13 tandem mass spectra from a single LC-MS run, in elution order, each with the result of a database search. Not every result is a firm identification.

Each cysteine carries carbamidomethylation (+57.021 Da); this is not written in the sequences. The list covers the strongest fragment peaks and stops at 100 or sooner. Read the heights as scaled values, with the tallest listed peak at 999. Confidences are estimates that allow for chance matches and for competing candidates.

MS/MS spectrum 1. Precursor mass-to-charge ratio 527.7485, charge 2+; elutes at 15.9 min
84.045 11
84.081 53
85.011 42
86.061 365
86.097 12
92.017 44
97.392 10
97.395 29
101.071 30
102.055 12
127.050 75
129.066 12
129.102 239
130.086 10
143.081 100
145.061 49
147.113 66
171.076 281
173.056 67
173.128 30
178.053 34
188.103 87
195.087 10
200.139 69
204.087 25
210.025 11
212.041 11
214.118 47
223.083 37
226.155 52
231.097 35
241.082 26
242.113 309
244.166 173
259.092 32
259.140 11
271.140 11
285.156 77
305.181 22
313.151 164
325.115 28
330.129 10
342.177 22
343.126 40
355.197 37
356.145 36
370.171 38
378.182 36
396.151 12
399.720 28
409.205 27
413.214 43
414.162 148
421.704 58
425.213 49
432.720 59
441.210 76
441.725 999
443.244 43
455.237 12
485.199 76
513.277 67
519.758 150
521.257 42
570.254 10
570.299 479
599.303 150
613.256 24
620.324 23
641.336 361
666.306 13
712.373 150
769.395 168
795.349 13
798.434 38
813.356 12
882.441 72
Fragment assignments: int. GA-CO (101.071); int. GA (129.066); int. AA (143.081); a2 (145.061); int. P(ox)G (171.076); b2 (173.056); int. P(ox)GA (242.113); int. AAGA (271.140); int. P(ox)GAA (313.151); b4-H2O (325.115); b4 (343.126); int. P(ox)GAAG (370.171); b5-H2O (396.151); b5 (414.162); y4-NH3 (425.213); int. P(ox)GAAGA (441.210); y10 2+ (441.725); b6 (485.199); y5 (513.277); y6 (570.299); b8 (613.256); y7 (641.336); y8 (712.373); y9 (769.395); y10 (882.441)
Peptide: GDP(ox)GAAGAP(ox)GPR
Estimated probability: 50%
Lower-ranked matches: GDP(ox)GAAGAPGP(ox)R (confidence 20%)

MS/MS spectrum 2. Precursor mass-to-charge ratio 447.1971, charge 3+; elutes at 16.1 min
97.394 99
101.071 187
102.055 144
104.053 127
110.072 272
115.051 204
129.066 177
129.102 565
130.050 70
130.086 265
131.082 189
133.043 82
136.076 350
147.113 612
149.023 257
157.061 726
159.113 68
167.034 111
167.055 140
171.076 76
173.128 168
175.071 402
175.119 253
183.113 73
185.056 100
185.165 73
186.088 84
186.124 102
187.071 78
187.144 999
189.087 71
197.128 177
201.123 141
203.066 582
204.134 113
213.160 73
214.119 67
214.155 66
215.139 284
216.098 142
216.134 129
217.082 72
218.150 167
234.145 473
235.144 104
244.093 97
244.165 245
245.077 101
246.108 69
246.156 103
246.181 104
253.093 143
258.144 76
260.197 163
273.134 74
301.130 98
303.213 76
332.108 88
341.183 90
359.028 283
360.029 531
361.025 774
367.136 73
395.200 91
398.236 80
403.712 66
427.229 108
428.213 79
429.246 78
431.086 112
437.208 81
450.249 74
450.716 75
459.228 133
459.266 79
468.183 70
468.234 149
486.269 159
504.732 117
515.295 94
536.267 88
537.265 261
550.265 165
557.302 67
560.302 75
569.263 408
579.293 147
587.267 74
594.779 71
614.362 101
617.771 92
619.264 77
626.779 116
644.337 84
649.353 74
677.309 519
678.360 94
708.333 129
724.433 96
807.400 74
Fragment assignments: Imm-Q (101.071); Imm-M (104.053); Imm-H (110.072); y1-H2O (129.102); y1-NH3 (130.086); Imm-Y (136.076); y1 (147.113); y2-NH3 (201.123); b2 (216.098); y2 (218.150); y4-CH4SO (429.246); b4 (468.183); y5-CH4SO (486.269); y9 2+ (504.732); y5 (550.265); y6-CH4SO (557.302); y11-CH4SO 2+ (587.267); y11 2+ (619.264); y7-CH4SO (644.337); y7 (708.333); y8-CH4SO (807.400)
Peptide: TNDHYSAGM(ox)QAK with an M+1 precursor
Estimated probability: 95%
Share of listed intensity explained: 23%
Order not shown by the fragments: S6-A7, G8-Q10

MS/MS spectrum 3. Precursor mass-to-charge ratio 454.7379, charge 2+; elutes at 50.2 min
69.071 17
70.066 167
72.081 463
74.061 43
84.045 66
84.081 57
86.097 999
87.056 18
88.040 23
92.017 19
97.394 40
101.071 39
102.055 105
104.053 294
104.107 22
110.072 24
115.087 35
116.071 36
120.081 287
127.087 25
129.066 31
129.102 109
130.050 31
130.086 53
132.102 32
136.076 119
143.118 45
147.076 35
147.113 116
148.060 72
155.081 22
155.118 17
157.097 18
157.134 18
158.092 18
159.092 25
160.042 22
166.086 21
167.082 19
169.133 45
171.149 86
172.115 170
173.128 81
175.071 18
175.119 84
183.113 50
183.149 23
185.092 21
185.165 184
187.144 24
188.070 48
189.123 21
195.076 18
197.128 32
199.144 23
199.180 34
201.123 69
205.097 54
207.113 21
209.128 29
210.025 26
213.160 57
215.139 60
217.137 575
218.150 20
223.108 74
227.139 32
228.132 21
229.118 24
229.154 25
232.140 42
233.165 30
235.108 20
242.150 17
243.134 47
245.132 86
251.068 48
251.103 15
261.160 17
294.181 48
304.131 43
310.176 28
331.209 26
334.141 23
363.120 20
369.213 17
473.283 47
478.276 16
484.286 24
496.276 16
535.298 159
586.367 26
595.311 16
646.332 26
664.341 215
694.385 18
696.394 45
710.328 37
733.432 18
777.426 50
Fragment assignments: Imm-V (72.081); Imm-E-H2O (84.045); Imm-L/I (86.097); Imm-E (102.055); Imm-M (104.053); Imm-F (120.081); int. VG-CO (129.102); int. VG (157.097); y1-NH3 (158.092); y1 (175.119); int. GF (205.097); int. LE-CO (215.139); a2 (217.137); y2 (232.140); int. LE (243.134); b2 (245.132); y3 (331.209); int. EGF (334.141); y4 (478.276); y5 (535.298); y6-H2O (646.332); y6 (664.341); y7 (777.426)
Peptide: MLEGFVGR
Estimated probability: 98%
Share of listed intensity explained: 55%
Order not shown by the fragments: none

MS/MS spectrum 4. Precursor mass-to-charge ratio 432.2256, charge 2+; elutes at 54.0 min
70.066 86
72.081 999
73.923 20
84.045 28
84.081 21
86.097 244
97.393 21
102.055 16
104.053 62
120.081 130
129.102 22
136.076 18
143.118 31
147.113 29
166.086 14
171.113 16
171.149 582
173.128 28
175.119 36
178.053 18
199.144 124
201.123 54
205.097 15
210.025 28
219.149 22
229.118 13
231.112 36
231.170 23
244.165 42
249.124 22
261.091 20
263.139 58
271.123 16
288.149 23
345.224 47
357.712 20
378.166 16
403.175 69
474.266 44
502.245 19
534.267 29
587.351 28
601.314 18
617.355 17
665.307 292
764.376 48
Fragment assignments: Imm-P (70.066); Imm-V (72.081); Imm-M (104.053); Imm-F (120.081); y1 (166.086); a2 (171.149); b2 (199.144); y2 (263.139); int. MR (288.149); y3 (378.166); int. MRD (403.175); int. VMRD (502.245); y4 (534.267); b5 (601.314); y5 (665.307); y6 (764.376)
Peptide: VVMRDPF
Estimated probability: 99%
Share of listed intensity explained: 72%
Order not shown by the fragments: none

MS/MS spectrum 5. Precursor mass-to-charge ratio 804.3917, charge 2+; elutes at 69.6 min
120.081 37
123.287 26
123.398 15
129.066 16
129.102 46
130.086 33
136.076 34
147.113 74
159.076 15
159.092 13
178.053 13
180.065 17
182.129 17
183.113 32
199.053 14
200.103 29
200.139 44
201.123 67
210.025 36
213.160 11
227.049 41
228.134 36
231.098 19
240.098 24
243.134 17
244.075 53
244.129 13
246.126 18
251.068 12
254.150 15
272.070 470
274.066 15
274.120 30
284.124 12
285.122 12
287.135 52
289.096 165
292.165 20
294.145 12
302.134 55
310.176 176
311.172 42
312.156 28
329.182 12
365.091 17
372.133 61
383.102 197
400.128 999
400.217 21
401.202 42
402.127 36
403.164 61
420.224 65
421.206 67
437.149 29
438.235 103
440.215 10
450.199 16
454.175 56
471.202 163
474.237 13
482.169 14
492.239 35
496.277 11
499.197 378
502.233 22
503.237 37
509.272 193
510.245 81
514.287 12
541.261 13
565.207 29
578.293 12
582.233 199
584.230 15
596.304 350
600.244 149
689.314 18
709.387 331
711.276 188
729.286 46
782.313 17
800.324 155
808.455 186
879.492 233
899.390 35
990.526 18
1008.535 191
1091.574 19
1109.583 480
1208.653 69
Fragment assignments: y1-H2O (129.102); y1-NH3 (130.086); Imm-Y (136.076); y1 (147.113); int. SA (159.076); int. VT-H2O (183.113); int. AQ (200.103); int. VT (201.123); int. VL (213.160); int. TE (231.098); int. QQ(-nh3) (240.098); b2-NH3 (272.070); int. TEA-H2O (284.124); int. SAQ (287.135); b2 (289.096); y2-H2O (292.165); int. Q(-nh3)VT-H2O (294.145); int. TEA (302.134); y2 (310.176); int. Q(-nh3)VT (312.156); a3 (372.133); b3-NH3 (383.102); b3 (400.128); int. LSAQ (400.217); int. VTEA (401.202); y3-H2O (420.224); y3-NH3 (421.206); y3 (438.235); int. QQ(-nh3)VT (440.215); int. SAQY (450.199); a4 (471.202); b4-NH3 (482.169); b4 (499.197); y4 (509.272); y5-H2O (578.293); b5-H2O (582.233); y5 (596.304); b5 (600.244); y6 (709.387); b6-H2O (711.276); b6 (729.286); b7-H2O (782.313); b7 (800.324); y7 (808.455); y8 (879.492); b8 (899.390); y9-H2O (990.526); y9 (1008.535); y10-H2O (1091.574); y10 (1109.583); y11 (1208.653)
Peptide: CQQ(-nh3)VTEAVLSAQYK
Estimated probability: 70%
Lower-ranked matches: CQ(-nh3)QVTEAVLSAQYK (confidence 5%)

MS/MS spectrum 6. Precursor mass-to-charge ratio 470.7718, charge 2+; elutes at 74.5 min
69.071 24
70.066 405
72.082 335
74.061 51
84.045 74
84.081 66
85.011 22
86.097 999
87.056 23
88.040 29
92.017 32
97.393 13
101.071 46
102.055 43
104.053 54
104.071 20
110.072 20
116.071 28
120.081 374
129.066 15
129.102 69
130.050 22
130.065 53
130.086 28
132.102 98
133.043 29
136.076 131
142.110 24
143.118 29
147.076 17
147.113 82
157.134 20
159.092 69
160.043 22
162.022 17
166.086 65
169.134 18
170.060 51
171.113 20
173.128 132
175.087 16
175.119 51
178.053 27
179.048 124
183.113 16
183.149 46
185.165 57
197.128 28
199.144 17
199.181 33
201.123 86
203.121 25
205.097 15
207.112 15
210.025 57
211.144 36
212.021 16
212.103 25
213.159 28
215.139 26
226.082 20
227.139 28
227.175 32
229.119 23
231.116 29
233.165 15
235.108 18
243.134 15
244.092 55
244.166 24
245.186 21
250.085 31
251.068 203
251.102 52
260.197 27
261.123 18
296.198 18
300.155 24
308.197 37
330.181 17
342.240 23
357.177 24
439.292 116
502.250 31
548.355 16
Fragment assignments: Imm-P (70.066); Imm-V (72.082); Imm-L/I (86.097); Imm-D (88.040); y1 (132.102); int. VP-CO (169.134); a2 (173.128); b2-H2O (183.113); int. PL-CO (183.149); int. VP (197.128); b2 (201.123); int. PL (211.144); y2-H2O (227.175); y2 (245.186); int. PPL (308.197); y3 (342.240); y4 (439.292); b5 (502.250)
Peptide: SLSDVPPLL
Estimated probability: 45%

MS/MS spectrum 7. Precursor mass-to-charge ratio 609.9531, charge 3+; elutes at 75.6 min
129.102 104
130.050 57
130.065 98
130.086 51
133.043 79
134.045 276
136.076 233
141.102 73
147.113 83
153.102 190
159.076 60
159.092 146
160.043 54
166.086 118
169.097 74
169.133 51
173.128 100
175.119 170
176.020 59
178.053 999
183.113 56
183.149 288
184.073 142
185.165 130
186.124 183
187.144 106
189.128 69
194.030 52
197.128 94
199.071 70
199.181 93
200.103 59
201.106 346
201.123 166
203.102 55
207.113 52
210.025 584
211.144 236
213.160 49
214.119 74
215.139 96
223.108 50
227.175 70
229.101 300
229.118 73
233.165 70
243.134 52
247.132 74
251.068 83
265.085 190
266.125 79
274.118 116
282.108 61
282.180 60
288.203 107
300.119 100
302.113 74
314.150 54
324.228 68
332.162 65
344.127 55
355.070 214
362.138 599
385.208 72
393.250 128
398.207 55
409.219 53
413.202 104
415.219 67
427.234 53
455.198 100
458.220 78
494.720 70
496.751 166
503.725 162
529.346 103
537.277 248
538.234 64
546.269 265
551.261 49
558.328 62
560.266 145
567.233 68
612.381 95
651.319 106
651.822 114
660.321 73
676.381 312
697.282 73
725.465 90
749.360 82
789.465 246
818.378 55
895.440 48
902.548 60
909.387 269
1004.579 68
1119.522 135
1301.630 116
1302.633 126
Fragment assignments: Imm-C(cam) (133.043); y1 (134.045); b2 (159.076); y2 (265.085); int. SFP-H2O (314.150); int. PLL (324.228); int. SFP (332.162); y3-H2O (344.127); y3 (362.138); b4 (409.219); b8 2+ (455.198); b9-H2O 2+ (494.720); b9 2+ (503.725); b5 (537.277); b10-H2O 2+ (551.261); int. PLLSF (558.328); b10 2+ (560.266); b12-H2O 2+ (651.319); b12-H2O 2+ isotope (651.822); b12 2+ (660.321); b7 (749.360); b8 (909.387); b10 (1119.522); b12-H2O (1301.630); b12-H2O isotope (1302.633)
Peptide: ASIHQPDCPLLSFPMD
Estimated probability: 99%
Share of listed intensity explained: 26%
Order not shown by the fragments: A1-S2, I3-H4, P6-D7, L11-S12

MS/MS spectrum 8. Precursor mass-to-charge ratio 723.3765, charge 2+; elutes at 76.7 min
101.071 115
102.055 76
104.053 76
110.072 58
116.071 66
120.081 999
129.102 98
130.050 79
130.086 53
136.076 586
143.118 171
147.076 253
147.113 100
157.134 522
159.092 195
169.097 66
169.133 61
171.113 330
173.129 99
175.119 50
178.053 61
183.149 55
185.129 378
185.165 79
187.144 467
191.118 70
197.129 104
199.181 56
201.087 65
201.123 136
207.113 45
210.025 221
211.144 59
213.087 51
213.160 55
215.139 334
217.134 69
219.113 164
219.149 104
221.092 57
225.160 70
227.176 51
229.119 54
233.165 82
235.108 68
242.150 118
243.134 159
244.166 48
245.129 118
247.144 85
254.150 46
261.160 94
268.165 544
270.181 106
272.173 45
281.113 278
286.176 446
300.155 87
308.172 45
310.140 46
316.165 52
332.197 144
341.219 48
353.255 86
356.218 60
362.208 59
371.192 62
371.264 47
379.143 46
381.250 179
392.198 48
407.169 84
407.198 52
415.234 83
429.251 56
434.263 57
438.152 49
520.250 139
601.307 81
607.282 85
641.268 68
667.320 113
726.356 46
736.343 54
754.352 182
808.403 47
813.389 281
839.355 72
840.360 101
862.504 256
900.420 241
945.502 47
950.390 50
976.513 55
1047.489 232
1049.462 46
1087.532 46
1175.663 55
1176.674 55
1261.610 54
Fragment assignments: Imm-Q (101.071); Imm-H (110.072); Imm-F (120.081); y1-NH3 (130.050); y1 (147.076); a2 (157.134); b2 (185.129); b3-H2O (268.165); b3 (286.176); int. GHL (308.172); int. TIF (362.208); b4-H2O (381.250); int. PDGH (407.169); y7 2+ (407.198); int. PDGHL (520.250); y5 (601.307); int. PDGHLF (667.320); y7 (813.389); y8 (900.420); y9 (1047.489); y11 (1261.610)
Peptide: AITIFSPDGHLFQ
Estimated probability: 98%
Share of listed intensity explained: 38%
Order not shown by the fragments: A1-I2, P7-D8, G9-F12

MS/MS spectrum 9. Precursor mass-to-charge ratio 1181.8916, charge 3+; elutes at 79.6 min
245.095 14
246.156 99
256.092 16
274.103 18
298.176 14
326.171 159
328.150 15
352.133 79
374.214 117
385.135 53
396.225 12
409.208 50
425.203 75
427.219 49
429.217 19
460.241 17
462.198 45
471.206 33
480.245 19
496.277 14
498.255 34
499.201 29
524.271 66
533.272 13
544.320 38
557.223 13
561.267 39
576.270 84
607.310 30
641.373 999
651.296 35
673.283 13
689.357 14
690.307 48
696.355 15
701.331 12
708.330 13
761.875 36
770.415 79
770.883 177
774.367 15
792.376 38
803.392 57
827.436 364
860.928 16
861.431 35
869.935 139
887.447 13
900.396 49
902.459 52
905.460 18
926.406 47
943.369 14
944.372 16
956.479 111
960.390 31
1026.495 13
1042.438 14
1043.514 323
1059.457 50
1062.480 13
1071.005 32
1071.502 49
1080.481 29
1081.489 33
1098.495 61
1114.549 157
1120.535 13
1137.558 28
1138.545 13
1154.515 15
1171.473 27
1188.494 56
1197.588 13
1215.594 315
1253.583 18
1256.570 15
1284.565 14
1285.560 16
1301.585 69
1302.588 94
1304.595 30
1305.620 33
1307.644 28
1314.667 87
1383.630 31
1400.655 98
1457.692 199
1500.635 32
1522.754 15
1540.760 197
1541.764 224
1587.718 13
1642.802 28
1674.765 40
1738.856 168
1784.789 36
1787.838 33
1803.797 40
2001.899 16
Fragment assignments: y2 (246.156); int. GES-H2O (256.092); int. GES (274.103); int. PEV (326.171); int. EPT (328.150); b3 (352.133); y3 (374.214); int. PGLQ (396.225); int. EPTP (425.203); int. TPEV (427.219); int. PSNY (462.198); a4 (471.206); int. PEVTA (498.255); b4 (499.201); int. PTPEV (524.271); y5 (544.320); int. PSNYV (561.267); y6 (641.373); int. PSNYVE (690.307); y15-H2O 2+ (761.875); y7 (770.415); y15 2+ (770.883); y8 (827.436); y17-H2O 2+ (860.928); y17-H2O 2+ isotope (861.431); y17 2+ (869.935); b8-NH3 (943.369); b8-NH3 isotope (944.372); y9 (956.479); b8 (960.390); b9-NH3 (1042.438); y10 (1043.514); b9 (1059.457); y21-NH3 2+ (1062.480); y21 2+ (1071.005); y21 2+ isotope (1071.502); y11 (1114.549); y22 2+ (1120.535); b10-NH3 (1171.473); b10 (1188.494); y12-H2O (1197.588); y12 (1215.594); b11-NH3 (1284.565); b11-NH3 isotope (1285.560); b11 (1301.585); b11 isotope (1302.588); y13 (1314.667); b12-NH3 (1383.630); b12 (1400.655); y15-H2O (1522.754); y15 (1540.760); y15 isotope (1541.764); y17 (1738.856); b16-H2O (1784.789)
Peptide: YGMFPSNYVELVGESEPTPEVTASEGEPGLQAR with an M+3 precursor
Estimated probability: 99%
Share of listed intensity explained: 78%
Order not shown by the fragments: Y1-M3, P5-Y8, G13-E16, P17-T18, P19-E20, G29-L30, A32-R33

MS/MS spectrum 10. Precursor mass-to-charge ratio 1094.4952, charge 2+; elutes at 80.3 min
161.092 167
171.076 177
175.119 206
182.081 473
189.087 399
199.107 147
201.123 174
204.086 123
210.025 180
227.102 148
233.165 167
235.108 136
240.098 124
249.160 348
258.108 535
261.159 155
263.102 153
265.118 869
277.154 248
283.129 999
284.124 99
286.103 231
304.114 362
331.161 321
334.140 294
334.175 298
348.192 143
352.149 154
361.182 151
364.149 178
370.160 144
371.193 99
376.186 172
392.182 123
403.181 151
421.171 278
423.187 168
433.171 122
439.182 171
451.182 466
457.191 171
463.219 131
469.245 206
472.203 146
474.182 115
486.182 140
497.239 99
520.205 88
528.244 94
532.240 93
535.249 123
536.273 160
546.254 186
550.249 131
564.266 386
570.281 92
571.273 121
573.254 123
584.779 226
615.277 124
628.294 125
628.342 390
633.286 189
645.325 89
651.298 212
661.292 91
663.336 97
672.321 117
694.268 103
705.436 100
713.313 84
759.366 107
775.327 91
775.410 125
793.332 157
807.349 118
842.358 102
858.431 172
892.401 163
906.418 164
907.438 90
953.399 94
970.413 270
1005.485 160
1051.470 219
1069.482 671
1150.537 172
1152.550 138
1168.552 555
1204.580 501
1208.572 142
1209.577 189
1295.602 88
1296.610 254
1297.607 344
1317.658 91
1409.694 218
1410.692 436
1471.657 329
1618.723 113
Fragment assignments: y1 (182.081); a2 (249.160); y2-H2O (265.118); b2 (277.154); y2 (283.129); int. STD-H2O (286.103); int. STD (304.114); b3 (334.175); int. FIS (348.192); y3-H2O (352.149); int. TDF (364.149); y3 (370.160); int. DFI (376.186); int. VSTD (403.181); y4-H2O (439.182); int. STDF (451.182); y4 (457.191); int. DFIS (463.219); a4 (469.245); int. DEQV (472.203); int. TDEQ (474.182); b4 (497.239); y5 (570.281); b6 (713.313); b7 (842.358); b8 (970.413); b9-H2O (1051.470); b9 (1069.482); b10-H2O (1150.537); b10 (1168.552); b13 (1471.657); b14 (1618.723)
Peptide: YLGYTDEQVVSTDFISSTY
Estimated probability: 90%
Share of listed intensity explained: 43%
Order not shown by the fragments: Y1-L2, T5-D6, S11-D13

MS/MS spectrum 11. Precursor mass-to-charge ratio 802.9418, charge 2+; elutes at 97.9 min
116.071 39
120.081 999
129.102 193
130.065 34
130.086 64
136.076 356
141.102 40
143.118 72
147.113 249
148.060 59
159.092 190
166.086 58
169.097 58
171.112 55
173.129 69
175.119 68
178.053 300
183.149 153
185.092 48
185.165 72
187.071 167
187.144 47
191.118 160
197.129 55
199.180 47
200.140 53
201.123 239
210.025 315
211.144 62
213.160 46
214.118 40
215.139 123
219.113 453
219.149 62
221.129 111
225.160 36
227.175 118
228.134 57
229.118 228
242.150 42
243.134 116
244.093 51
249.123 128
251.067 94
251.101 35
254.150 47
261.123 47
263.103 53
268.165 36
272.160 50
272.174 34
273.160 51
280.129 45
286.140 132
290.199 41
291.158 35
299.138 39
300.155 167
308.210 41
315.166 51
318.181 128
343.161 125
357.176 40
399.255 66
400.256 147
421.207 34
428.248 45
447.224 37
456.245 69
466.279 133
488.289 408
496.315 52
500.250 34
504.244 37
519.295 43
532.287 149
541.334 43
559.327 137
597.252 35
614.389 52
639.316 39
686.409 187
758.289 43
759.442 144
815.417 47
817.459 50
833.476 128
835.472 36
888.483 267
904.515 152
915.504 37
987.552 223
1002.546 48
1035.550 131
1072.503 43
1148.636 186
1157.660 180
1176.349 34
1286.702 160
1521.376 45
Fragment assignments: Imm-F (120.081); y1-H2O (129.102); y1-NH3 (130.086); y1 (147.113); a2 (191.118); b2 (219.113); int. SLA-H2O (254.150); int. SLA (272.160); int. VEG (286.140); int. AVE (300.155); b3 (318.181); int. AVEG (357.176); b4 (447.224); y4 (488.289); b5 (504.244); y5 (559.327); y7 (759.442); y8 (888.483); y9 (987.552); y11 (1157.660); y12 (1286.702)
Peptide: FAVEGLVESLAPMLK with an M+1 precursor
Estimated probability: 99%
Share of listed intensity explained: 39%
Order not shown by the fragments: F1-A2, S9-L10, P12-L14

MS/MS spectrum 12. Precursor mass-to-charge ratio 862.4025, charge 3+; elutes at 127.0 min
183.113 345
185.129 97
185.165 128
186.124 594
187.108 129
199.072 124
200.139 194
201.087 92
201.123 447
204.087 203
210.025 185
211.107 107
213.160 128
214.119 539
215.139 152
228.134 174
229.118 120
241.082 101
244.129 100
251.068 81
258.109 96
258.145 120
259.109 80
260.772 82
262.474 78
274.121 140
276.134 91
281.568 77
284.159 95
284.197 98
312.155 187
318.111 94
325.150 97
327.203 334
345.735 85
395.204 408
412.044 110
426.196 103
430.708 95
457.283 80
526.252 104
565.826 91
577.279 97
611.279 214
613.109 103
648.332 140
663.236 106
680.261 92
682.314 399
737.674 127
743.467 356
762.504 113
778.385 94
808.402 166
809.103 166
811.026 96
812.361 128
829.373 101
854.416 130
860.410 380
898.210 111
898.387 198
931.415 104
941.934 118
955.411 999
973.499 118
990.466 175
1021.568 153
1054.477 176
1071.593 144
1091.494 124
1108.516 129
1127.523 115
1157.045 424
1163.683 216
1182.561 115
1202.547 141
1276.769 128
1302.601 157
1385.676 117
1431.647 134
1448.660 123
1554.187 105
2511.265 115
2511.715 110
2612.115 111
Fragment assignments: b2-H2O (183.113); b2 (201.123); int. VGS (244.129); b3-H2O (312.155); y3 (395.204); y5 (611.279); y6 (682.314); y8 (898.387); y17 2+ (941.934); y9 (955.411); y10 (1054.477); y20 2+ (1127.523); y12 (1302.601); y13 (1431.647)
Peptide: LSEEEIVTNHETFVGSEATDYGR with an M+2 precursor
Estimated probability: 99%
Share of listed intensity explained: 28%
Order not shown by the fragments: L1-S2, E4-I6, V7-H10, T12-F13, S16-E17, T19-D20, Y21-R23

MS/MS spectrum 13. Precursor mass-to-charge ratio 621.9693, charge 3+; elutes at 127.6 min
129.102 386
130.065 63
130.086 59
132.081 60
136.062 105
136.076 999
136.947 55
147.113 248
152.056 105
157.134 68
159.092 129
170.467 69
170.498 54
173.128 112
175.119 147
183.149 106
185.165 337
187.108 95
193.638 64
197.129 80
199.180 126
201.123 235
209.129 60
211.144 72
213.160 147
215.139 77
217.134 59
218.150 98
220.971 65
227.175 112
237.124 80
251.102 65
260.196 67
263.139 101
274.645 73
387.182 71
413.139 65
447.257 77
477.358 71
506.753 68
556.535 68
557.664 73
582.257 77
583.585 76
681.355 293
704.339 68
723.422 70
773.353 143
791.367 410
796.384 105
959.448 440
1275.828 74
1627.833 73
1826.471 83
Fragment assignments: y1-H2O (129.102); y1-NH3 (130.086); Imm-Y (136.076); y1 (147.113); y2-NH3 (201.123); y2 (218.150); b7-H2O 2+ (387.182); y5 (447.257); y7 (681.355); b6 (704.339); b7-H2O (773.353); b7 (791.367); y8 (796.384); y9 (959.448)
Peptide: KADNFQSIYDSFSAAAK with an M+1 precursor
Estimated probability: 99%
Share of listed intensity explained: 51%
Order not shown by the fragments: K1-Q6, S11-F12, S13-A15

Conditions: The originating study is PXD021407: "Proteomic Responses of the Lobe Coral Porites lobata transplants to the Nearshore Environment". The sample comes from Porites lobata. Coral host S9 fraction in 6 M urea, centrifuged to remove zooxanthellae; reduced, alkylated, trypsin-digested; nanoLC C18 (5-35% acetonitrile, 90 min) on Q Exactive, top-20 DDA, triplicate injections, QC every 5th injection. Sample details: material: coral fragment; extract: host S9 post-mitochondrial protein fraction, tryptic digest. Digestion: trypsin. Setup: Q Exactive, HCD.